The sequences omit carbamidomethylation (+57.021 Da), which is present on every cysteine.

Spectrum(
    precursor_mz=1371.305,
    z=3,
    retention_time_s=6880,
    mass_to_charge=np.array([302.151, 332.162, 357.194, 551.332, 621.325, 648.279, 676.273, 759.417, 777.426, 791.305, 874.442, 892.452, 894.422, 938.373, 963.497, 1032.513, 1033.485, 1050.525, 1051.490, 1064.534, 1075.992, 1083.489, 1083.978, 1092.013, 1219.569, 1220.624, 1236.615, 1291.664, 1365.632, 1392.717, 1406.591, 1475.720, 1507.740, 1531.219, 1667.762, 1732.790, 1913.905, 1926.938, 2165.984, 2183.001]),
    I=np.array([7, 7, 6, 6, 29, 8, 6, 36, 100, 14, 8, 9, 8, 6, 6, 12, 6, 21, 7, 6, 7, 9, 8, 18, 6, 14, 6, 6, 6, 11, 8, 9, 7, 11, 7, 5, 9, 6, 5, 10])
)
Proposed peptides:
#1 FLGPFSEGDTPAYLTGEFPGDYGWDTAGLSADPETFKR, 90%
Formula: C189H263N43O61 | Share of listed intensity explained: 74% | Neutral mass: 4110.893 Da | Residues whose order the peaks leave open: F1-E7, G8-T10, P11-A12, L14-F18, P19-D21, Y22-W24, G28-L29, P33-E34, T35-R38
Fragment matches:
* 302.151 = GPF internal
* 332.162 = PFS internal
* 551.332 = y4
* 676.273 = PGDYGW internal
* 759.417 = y6-H2O
* 777.426 = y6
* 874.442 = y7-H2O
* 892.452 = y7
* 963.497 = y8
* 1032.513 = y9-H2O
* 1033.485 = y9-NH3
* 1050.525 = y9
* 1051.490 = b10
* 1083.489 = y20-NH3^2+
* 1092.013 = y20^2+
* 1219.569 = b12
* 1220.624 = y11
* 1291.664 = y12
* 1365.632 = y25^2+
* 1392.717 = y13
* 1507.740 = y14
* 1531.219 = y28^2+
* 1667.762 = y31^2+
* 1913.905 = y17
* 2165.984 = y20-NH3
* 2183.001 = y20

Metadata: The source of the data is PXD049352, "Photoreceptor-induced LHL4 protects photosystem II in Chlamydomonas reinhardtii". The sample derives from Chlamydomonas reinhardtii. Enzymatic digestion was performed using trypsin. Instrument = Orbitrap Exploris 480.